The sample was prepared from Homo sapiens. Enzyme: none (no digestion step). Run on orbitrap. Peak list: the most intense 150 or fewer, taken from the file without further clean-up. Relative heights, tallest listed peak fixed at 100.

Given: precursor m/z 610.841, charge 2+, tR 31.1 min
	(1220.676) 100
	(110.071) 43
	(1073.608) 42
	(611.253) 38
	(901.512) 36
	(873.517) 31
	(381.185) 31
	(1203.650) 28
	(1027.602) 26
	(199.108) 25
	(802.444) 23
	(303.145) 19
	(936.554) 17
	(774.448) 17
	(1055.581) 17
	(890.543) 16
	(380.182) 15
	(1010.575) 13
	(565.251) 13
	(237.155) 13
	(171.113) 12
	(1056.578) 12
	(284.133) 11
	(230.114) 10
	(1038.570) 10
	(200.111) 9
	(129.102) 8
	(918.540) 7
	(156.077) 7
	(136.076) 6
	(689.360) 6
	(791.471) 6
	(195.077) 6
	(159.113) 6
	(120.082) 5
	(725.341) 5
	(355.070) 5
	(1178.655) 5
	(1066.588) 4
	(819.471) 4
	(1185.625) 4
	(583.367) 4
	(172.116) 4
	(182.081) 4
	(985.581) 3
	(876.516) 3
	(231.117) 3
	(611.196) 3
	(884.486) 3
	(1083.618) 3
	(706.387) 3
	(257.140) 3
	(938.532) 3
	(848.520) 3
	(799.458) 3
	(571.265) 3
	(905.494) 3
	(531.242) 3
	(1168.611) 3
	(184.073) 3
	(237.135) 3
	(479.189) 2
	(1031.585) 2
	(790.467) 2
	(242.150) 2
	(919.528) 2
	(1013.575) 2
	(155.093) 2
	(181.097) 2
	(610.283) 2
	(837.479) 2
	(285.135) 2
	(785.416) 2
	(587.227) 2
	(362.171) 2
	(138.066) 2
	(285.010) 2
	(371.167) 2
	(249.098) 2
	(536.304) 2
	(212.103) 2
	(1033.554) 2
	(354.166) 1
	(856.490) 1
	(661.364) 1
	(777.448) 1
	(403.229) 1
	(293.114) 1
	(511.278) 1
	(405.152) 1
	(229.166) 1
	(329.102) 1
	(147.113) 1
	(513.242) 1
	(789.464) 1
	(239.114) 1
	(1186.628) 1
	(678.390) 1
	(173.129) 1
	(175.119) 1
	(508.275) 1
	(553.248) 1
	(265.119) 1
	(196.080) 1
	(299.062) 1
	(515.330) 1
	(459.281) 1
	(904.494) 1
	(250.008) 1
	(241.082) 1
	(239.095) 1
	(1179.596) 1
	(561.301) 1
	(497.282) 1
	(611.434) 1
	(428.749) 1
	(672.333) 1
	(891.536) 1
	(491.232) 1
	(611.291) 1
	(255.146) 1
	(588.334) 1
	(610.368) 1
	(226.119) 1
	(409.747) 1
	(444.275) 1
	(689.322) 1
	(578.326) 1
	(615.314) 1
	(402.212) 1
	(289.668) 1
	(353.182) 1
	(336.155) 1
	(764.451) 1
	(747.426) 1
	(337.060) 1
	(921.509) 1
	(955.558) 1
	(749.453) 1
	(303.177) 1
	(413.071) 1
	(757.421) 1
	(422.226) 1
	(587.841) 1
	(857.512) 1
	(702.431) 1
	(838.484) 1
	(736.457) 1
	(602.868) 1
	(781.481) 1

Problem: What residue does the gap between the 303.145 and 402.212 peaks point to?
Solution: Measured gap 99.067 versus residue mass 99.068: a match to valine (V).

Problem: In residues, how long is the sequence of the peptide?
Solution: 9 residues.

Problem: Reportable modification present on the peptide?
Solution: No modification to report.

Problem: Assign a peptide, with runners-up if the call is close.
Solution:
1. HQRRQLVHF (99%)

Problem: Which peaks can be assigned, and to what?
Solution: 110.071 imm H; 120.082 imm F; 249.098 b2-NH3; 285.135 y2-H2O; 289.668 b4++; 303.145 y2; 402.212 y3; 422.226 b3; 561.301 b4-NH3; 578.326 b4; 678.390 a5; 689.360 b5-NH3; 706.387 b5; 791.471 a6; 799.458 y6; 802.444 b6-NH3; 819.471 b6; 890.543 a7; 901.512 b7-NH3; 918.540 b7; 938.532 y7-NH3; 955.558 y7; 1038.570 b8-NH3; 1066.588 y8-NH3; 1083.618 y8; 1220.676 precursor

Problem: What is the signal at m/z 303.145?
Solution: For m/z 303.145, the assignment is y2: the last 2 residues (HF), charge 1+.

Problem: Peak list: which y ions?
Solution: y2, y3, y6, y7 and y8.

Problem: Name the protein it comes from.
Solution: Opioid growth factor receptor (OGFR, Q9NZT2), residues 265 to 273.

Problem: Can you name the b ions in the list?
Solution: b3, b4, b5, b6 and b7.